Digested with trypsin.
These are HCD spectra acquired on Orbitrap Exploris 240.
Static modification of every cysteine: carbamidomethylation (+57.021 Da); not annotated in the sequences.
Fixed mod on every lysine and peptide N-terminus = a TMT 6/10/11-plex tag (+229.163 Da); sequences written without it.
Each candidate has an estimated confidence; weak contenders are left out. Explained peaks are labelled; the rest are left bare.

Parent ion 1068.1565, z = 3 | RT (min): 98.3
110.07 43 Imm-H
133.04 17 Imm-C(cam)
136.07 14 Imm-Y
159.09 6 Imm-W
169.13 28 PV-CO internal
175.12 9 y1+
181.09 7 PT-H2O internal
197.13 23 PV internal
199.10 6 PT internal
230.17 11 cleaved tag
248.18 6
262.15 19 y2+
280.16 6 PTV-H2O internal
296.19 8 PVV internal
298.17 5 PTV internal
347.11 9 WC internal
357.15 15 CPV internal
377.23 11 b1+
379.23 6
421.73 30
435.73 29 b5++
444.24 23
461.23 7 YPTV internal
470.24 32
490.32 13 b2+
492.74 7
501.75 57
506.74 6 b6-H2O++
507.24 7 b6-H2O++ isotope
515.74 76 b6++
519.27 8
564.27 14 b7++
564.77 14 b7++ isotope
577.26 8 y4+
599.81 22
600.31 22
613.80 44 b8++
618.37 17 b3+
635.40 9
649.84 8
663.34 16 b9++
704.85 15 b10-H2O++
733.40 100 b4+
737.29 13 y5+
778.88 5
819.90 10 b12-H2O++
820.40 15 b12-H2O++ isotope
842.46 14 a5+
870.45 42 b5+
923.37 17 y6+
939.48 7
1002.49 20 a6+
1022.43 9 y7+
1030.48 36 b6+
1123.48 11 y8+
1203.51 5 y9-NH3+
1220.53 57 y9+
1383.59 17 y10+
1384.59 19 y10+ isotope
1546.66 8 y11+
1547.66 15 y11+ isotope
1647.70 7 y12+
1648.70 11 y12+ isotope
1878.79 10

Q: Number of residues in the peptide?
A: Residues: 23.

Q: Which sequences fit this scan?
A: FLQDHCPVVTETYYPTVWCWESR - 0.99

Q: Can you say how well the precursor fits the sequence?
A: Compared with the calculated m/z (1068.1703), the error amounts to -12.9 ppm.

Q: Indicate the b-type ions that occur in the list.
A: b1, b2, b3, b4, b5, b6, b7, b8 and b9.

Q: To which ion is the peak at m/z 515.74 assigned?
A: m/z 515.74 represents b6++, namely the first 6 residues (FLQDHC), charge 2+.